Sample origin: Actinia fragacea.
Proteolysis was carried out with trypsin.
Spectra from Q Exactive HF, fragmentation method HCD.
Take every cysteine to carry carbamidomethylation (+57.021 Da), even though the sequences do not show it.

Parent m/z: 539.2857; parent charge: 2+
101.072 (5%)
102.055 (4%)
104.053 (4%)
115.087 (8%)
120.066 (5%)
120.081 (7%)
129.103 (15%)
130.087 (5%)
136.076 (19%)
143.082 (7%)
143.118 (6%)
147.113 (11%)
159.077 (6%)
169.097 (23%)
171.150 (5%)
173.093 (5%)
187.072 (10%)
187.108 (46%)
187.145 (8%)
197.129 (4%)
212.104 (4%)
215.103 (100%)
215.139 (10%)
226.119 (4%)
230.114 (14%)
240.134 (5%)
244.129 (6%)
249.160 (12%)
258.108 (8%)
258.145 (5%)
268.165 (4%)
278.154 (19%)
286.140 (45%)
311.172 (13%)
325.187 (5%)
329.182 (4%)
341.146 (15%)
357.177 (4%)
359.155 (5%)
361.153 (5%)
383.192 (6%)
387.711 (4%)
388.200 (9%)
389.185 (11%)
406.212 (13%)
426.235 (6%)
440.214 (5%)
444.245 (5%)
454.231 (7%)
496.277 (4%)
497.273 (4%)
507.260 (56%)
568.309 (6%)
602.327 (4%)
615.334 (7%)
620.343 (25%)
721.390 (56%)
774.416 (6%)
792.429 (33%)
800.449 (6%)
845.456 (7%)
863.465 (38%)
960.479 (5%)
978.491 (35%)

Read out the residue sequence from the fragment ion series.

The precursor at m/z 539.2857, charge 2+, has a neutral mass of 1076.557 Da.

In the y series, reading runs from the C-terminus and begins at water plus a proton (19.018):
y1 147.113: +128.095 = K
y2 278.154: +131.041 = M
y3 406.212: +128.058 = Q
y4 507.260: +101.048 = T
y5 620.343: +113.083 = L/I
y6 721.390: +101.047 = T
y7 792.429: +71.039 = A
y8 863.465: +71.036 = A
y9 978.491: +115.026 = D
Subtracting the last y ion from MH+: 99.07 = V

The b ladder begins at 1.007 (a proton) and is read from the N-terminus:
b2 215.103: +214.096 = maybe D + V; order not shown
b3 286.140: +71.037 = A
b4 357.177: +71.037 = A

The matching sequence is VDAATITQMK, which has a calculated mass of 1076.554 Da. Caveat: nothing in these steps tells L from I.

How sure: confident, 99%
Ion assignments:
imm. Q 101.072
imm. M 104.053
int. AA-CO 115.087
y1-H2O 129.103
y1-NH3 130.087
int. AA 143.082
y1 147.113
int. DA-CO 159.077
int. AT 173.093
int. DA 187.072
a2 187.108
int. TI-CO 187.145
int. TI-H2O 197.129
int. TQ-H2O 212.104
b2 215.103
int. TI 215.139
int. AAT-H2O 226.119
int. TQ 230.114
int. AAT 244.129
int. DAA 258.108
a3 258.145
y2 278.154
b3 286.140
a4 329.182
b4 357.177
int. DAAT 359.155
int. TQM 361.153
y7-H2O++ 387.711
y7-NH3++ 388.200
y3-NH3 389.185
y3 406.212
b5-H2O 440.214
int. TITQ 444.245
y4 507.260
y5-H2O 602.327
y5 620.343
y6 721.390
y7-H2O 774.416
y7 792.429
y8-H2O 845.456
y8 863.465
y9-H2O 960.479
y9 978.491